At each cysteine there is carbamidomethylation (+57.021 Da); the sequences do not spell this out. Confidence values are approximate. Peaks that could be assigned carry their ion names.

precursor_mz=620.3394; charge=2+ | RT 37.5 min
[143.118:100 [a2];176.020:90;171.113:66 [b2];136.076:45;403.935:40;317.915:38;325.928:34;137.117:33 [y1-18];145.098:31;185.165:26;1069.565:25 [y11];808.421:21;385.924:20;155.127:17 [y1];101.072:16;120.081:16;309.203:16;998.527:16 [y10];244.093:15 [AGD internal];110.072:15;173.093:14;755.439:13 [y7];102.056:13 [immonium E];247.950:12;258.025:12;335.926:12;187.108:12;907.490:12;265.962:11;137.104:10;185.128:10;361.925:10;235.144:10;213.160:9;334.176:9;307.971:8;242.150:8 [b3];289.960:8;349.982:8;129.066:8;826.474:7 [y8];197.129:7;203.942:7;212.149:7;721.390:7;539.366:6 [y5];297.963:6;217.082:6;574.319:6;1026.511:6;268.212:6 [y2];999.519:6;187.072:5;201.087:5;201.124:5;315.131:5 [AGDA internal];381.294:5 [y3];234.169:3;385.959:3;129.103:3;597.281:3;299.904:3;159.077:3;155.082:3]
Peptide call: AVAGDASESALLK[+8.0142] - 0.99
Formula: C46[13C]6H90N12[15N]2O20
Theoretical neutral mass: 1238.6598 Da
Precursor error: +3.6 ppm
Backbone bonds with an ion: 8 of 12
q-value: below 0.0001
Protein match: Sodium/potassium-transporting ATPase subunit alpha-1 (ATP1A1, P05023)
Observed mass: 1238.664 Da

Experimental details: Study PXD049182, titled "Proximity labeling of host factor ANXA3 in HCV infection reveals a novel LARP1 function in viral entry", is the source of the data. Sample conditions: organism: Homo sapiens; hepatitis C virus; strain: Huh7.5; material: cell lysate streptavidin pull-down; extract: biotinylated proteins, streptavidin enrichment, in-gel trypsin digest. For digestion, trypsin was used. MS/MS on Q Exactive, fragmentation by HCD.